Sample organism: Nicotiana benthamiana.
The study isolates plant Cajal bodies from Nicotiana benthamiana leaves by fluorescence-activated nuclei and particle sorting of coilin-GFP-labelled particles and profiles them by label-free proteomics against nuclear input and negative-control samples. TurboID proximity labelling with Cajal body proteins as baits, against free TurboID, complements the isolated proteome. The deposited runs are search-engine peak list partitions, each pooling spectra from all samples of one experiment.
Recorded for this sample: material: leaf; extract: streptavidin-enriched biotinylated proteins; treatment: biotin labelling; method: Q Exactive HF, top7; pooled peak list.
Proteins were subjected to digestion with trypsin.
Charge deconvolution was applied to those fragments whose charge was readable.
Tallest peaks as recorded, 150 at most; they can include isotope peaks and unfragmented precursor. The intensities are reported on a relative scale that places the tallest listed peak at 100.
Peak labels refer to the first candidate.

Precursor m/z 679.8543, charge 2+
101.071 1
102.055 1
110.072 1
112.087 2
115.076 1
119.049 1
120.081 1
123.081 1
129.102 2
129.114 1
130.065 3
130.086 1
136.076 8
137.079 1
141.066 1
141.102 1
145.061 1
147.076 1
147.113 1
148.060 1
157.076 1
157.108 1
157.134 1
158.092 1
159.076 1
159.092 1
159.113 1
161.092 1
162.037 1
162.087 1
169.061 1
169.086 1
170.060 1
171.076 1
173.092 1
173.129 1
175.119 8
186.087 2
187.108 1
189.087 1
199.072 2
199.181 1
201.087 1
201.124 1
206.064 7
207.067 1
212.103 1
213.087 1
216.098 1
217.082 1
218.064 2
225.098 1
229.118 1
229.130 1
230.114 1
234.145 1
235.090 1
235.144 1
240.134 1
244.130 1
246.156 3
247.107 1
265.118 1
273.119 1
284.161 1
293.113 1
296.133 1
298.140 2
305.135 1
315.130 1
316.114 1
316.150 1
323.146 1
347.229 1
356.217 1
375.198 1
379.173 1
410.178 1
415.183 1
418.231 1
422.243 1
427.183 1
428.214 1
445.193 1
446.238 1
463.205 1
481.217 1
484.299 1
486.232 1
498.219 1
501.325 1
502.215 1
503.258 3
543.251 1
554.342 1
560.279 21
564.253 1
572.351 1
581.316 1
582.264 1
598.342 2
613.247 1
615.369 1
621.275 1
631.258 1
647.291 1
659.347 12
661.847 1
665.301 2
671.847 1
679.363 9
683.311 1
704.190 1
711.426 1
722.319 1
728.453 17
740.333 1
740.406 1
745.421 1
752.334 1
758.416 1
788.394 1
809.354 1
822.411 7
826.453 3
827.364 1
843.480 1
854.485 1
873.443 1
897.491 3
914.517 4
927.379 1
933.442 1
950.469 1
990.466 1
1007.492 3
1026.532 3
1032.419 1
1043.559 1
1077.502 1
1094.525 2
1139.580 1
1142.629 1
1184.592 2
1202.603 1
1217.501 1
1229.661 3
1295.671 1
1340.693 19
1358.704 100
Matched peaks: 175.119 (y1+) | 501.325 (y4+) | 615.369 (y5+) | 728.453 (y6+) | 843.480 (y7+) | 422.243 (y7++) | 914.517 (y8+) | 1043.559 (y9+) | 1142.629 (y10+) | 1229.661 (y11+) | 217.082 (b2+) | 316.150 (b3+) | 445.193 (b4+) | 631.258 (b6+) | 1184.592 (b11+) | 157.108 (y1-H2O+) | 158.092 (y1-NH3+) | 484.299 (y4-NH3+) | 598.342 (y5-NH3+) | 711.426 (y6-NH3+) | 356.217 (y6-NH3++) | 826.453 (y7-NH3+) | 897.491 (y8-NH3+) | 1026.532 (y9-NH3+) | 199.072 (b2-H2O+) | 298.140 (b3-H2O+) | 427.183 (b4-H2O+) | 498.219 (b5-H2O+) | 613.247 (b6-H2O+) | 102.055 (a1+) | 189.087 (a2+) | 1358.704 (precursor+) | 316.114 (internal EAD) | 415.183 (internal VEAD) | 112.087 (R-NH3 immonium) | 129.114 (R immonium)
Proposed sequence: Q[Deamidated]SVEADINGLRR
Probability: 0.99
Molecular formula: C55H95N19O21; Precursor error: -0.7 ppm; Bonds covered: 9 of 11; Precursor neutral mass: 1357.694 Da; Residues the ladder does not order: G9-R11